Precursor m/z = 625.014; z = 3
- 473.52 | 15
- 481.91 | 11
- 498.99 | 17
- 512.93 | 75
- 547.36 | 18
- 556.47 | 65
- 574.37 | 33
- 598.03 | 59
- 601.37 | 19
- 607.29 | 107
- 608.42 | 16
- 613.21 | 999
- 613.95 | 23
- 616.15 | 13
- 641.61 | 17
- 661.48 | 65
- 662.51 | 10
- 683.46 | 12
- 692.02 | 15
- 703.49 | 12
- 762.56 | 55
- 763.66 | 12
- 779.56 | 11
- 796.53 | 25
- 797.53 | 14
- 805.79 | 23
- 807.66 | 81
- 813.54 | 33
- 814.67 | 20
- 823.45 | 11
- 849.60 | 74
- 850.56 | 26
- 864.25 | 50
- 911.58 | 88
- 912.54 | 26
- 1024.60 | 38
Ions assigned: 512.93 is b9++ | 574.37 is y5 | 598.03 is b11-H2O++ | 607.29 is b11++ | 661.48 is y6 | 662.51 is y6 13C | 762.56 is y7 | 763.66 is y7 13C | 796.53 is b7 | 797.53 is b7 13C | 807.66 is b15++ | 849.60 is y8 | 850.56 is y8 13C | 864.25 is b16++ | 911.58 is b8 | 912.54 is b8 13C | 1024.60 is b9
Candidate: LNLNDLLDISTSTNVLK
Confidence: likely
Close rivals: LNLNDLLDISSTTNVLK - unlikely
More than one sequence is compatible with the scan.

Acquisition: The study's record names Bathymodiolus thermophilus and Bathymodiolus azoricus. Sample conditions: material: gill tissue. Enzyme used for proteolysis: trypsin. Low-resolution MS/MS; allow 0.5 m/z on fragment masses.